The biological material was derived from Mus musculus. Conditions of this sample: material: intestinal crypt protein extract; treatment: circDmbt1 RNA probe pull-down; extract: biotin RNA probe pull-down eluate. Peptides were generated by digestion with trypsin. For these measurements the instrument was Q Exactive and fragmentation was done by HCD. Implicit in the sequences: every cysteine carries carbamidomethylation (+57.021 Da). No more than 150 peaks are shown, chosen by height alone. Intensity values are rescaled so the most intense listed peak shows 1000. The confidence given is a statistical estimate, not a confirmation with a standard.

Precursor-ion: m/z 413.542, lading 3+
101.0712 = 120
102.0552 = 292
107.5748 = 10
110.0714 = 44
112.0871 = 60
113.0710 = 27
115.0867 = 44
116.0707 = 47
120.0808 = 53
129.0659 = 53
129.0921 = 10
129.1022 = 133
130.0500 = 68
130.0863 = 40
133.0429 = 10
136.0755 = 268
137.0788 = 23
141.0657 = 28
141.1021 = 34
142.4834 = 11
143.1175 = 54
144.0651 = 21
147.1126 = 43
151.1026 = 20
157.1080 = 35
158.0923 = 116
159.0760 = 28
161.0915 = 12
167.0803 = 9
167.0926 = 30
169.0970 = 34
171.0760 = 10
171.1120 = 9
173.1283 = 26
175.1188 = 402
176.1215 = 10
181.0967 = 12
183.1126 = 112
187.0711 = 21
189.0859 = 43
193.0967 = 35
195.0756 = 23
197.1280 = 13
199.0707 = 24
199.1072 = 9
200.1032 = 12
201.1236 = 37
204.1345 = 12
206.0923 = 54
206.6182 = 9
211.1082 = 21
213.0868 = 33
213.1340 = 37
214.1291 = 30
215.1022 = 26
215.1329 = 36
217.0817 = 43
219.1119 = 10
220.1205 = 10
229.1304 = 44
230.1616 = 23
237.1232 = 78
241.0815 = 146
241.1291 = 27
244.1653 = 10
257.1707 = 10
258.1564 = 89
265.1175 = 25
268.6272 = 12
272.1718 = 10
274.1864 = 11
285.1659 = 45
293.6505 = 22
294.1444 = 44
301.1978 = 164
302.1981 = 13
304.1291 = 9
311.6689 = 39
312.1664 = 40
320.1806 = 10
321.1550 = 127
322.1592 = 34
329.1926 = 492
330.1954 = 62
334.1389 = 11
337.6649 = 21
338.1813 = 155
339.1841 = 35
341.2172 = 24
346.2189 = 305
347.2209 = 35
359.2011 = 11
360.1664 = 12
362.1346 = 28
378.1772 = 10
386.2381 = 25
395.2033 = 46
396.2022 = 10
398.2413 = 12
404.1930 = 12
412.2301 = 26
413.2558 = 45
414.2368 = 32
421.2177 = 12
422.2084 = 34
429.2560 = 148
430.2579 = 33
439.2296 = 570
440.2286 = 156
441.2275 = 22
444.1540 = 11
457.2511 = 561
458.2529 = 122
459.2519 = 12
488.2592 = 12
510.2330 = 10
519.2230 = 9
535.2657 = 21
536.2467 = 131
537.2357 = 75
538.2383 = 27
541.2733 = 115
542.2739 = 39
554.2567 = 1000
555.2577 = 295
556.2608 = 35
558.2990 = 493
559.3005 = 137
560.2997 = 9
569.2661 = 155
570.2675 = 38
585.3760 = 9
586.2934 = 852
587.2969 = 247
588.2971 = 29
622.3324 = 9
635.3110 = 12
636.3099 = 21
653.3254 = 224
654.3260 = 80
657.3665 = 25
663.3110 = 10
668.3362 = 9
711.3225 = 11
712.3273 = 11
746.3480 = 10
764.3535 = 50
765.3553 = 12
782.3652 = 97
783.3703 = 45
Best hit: RTAQEVDTYR
Assignment confidence: 0.99
Mods: none | Calculated mass: 1237.6051 Da | Neutral mass: 1237.604 Da
What each peak is: 175.1188: y1, 338.1813: y2, 439.2296: y3, 220.1205: y3(2+), 554.2567: y4, 653.3254: y5, 782.3652: y6, 258.1564: b2, 329.1926: b3, 457.2511: b4, 229.1304: b4(2+), 586.2934: b5, 293.6505: b5(2+), 157.1080: y1-H2O, 158.0923: y1-NH3, 321.1550: y2-NH3, 421.2177: y3-H2O, 536.2467: y4-H2O, 268.6272: y4-H2O(2+), 635.3110: y5-H2O, 764.3535: y6-H2O, 241.1291: b2-NH3, 312.1664: b3-NH3, 569.2661: b5-NH3, 668.3362: b6-NH3, 230.1616: a2, 301.1978: a3, 429.2560: a4, 558.2990: a5, 189.0859: internal DT-CO, 199.0707: internal DT-H2O, 200.1032: internal AQ, 215.1022: internal VD, 217.0817: internal DT, 237.1232: internal TY-CO, 265.1175: internal TY, 101.0712: immonium Q, 102.0552: immonium E, 112.0871: immonium R-NH3, 136.0755: immonium Y, 137.0788: immonium Y 13C, 176.1215: y1 13C, 302.1981: a3 13C, 322.1592: y2-NH3 13C, 330.1954: b3 13C, 339.1841: y2 13C, 430.2579: a4 13C, 440.2286: y3 13C, 441.2275: y3 13C2, 458.2529: b4 13C, 459.2519: b4 13C2, 555.2577: y4 13C, 556.2608: y4 13C2, 559.3005: a5 13C, 560.2997: a5 13C2, 570.2675: b5-NH3 13C, 587.2969: b5 13C, 588.2971: b5 13C2, 654.3260: y5 13C, 765.3553: y6-H2O 13C, 783.3703: y6 13C